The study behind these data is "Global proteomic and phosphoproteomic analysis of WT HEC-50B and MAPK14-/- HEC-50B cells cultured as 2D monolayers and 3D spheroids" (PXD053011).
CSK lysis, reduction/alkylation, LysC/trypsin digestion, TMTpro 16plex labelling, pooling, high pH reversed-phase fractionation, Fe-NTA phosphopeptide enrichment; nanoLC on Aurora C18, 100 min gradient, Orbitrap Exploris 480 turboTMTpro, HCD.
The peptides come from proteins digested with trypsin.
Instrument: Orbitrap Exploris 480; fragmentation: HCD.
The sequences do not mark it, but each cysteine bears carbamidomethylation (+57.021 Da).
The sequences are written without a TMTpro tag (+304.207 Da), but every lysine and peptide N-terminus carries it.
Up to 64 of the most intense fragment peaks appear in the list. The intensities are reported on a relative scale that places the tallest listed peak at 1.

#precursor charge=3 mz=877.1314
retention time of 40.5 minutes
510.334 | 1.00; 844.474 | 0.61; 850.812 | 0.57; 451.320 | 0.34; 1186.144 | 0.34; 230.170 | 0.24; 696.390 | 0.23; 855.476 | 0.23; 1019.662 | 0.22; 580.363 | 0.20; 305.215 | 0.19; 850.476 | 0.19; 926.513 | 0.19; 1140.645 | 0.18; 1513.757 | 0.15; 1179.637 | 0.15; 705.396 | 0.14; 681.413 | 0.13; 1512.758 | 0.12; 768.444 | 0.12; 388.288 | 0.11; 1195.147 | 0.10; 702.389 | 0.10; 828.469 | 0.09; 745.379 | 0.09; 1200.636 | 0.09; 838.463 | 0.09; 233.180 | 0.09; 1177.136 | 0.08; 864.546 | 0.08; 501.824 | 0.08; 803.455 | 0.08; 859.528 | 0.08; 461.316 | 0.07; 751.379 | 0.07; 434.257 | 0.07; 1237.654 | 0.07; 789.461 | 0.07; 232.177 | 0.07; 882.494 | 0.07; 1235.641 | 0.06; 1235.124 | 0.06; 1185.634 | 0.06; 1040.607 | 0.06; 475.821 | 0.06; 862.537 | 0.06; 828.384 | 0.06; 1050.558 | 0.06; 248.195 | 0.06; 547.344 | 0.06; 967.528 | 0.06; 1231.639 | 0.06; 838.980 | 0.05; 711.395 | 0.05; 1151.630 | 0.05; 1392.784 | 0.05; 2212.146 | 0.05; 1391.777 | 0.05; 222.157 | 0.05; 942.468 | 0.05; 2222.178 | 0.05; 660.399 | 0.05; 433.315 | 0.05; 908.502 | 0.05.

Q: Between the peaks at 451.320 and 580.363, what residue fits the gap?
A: The separation is 129.043, consistent with glutamate (E) at residue mass 129.043.

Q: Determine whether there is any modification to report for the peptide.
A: Yes: phosphorylation on S4.

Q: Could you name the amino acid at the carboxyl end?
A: It is lysine (K).

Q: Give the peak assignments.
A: 510.334: b4-H3PO4^2, 844.474: prec-H3PO4^3, 451.320: y1, 696.390: b7-H3PO4^2, 855.476: y5, 1019.662: b4-H3PO4, 580.363: y2, 305.215: cleaved tag, 926.513: y6, 1140.645: y8, 1513.757: y11 13C, 681.413: y3, 1512.758: y11, 768.444: y4, 745.379: b7^2, 803.455: b9-H3PO4^2, 461.316: b1, 1237.654: y9-H2O, 882.494: b11-H3PO4^2, 475.821: b3^2, 838.980: b10-H3PO4^2, 1392.784: b7-H3PO4 13C, 1391.777: b7-H3PO4, 908.502: y6-H2O

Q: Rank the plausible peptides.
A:
1. RKGS[Phospho]PCDTLASSTEK (prob. 99%)

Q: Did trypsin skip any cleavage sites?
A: The count is 2, after R1 and K2.

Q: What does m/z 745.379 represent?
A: mz=745.379; ion=b7^2; description=the first 7 residues (RKGSPCD), charge 2+

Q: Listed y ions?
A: y1, y2, y3, y4, y5, y6, y8 and y11.